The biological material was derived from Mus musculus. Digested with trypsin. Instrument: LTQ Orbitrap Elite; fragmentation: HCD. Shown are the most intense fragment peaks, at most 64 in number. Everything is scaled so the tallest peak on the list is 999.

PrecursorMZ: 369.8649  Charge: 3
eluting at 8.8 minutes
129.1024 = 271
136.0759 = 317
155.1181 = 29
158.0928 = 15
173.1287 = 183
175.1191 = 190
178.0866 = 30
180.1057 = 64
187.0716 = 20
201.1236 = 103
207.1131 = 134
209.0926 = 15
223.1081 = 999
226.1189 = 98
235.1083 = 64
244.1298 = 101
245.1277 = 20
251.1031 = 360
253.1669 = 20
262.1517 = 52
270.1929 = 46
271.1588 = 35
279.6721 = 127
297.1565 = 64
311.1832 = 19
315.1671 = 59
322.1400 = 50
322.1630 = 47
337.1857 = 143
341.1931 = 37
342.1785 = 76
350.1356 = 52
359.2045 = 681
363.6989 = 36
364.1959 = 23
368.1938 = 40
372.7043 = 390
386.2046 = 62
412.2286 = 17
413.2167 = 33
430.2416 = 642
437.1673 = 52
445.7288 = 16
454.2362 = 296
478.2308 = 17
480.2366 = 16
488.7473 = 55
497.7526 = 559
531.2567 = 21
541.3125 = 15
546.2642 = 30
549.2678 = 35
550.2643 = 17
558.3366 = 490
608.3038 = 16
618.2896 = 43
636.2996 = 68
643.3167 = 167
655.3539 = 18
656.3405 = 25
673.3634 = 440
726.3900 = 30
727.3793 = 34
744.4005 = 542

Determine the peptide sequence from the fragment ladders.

The precursor's neutral mass is 1106.573 Da, given m/z 369.8649 and charge 3+.

y series, C-terminal residue first, counted from water plus a proton (19.018):
y1 175.1191: +156.1013 = R
y2 262.1517: +87.0326 = S
y3 359.2045: +97.0528 = P
y4 430.2416: +71.0371 = A
y5 558.3366: +128.0950 = K
y6 673.3634: +115.0268 = D
y7 744.4005: +71.0371 = A
Remainder from the last y ion to MH+: 363.18 = a stretch of undetermined residues

The steps fix [gap 363.18]ADKAPSR, where a mass stands for residues that they leave open.

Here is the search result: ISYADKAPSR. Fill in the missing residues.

- ISY: calculated 363.179, observed 363.18
The peptide's calculated mass is 1106.572 Da.

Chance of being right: 99%
Assigned peaks: 136.0759 (imm. Y) | 158.0928 (y1-NH3) | 173.1287 (a2) | 175.1191 (y1) | 180.1057 (y3++) | 187.0716 (internal AD) | 201.1236 (b2) | 207.1131 (y4-NH3++) | 223.1081 (internal SY-CO) | 235.1083 (internal YA) | 244.1298 (internal DK) | 245.1277 (y2-NH3) | 251.1031 (internal SY) | 262.1517 (y2) | 271.1588 (y5-NH3++) | 279.6721 (y5++) | 315.1671 (internal ADK) | 322.1400 (internal SYA) | 337.1857 (y6++) | 341.1931 (y3-H2O) | 342.1785 (y3-NH3) | 350.1356 (internal YAD) | 359.2045 (y3) | 363.6989 (y7-H2O++) | 372.7043 (y7++) | 386.2046 (internal ADKA) | 412.2286 (y4-H2O) | 413.2167 (y4-NH3) | 430.2416 (y4) | 437.1673 (internal SYAD) | 454.2362 (y8++) | 478.2308 (internal YADK) | 488.7473 (y9-H2O++) | 497.7526 (y9++) | 541.3125 (y5-NH3) | 558.3366 (y5) | 655.3539 (y6-H2O) | 656.3405 (y6-NH3) | 673.3634 (y6) | 726.3900 (y7-H2O) | 727.3793 (y7-NH3) | 744.4005 (y7)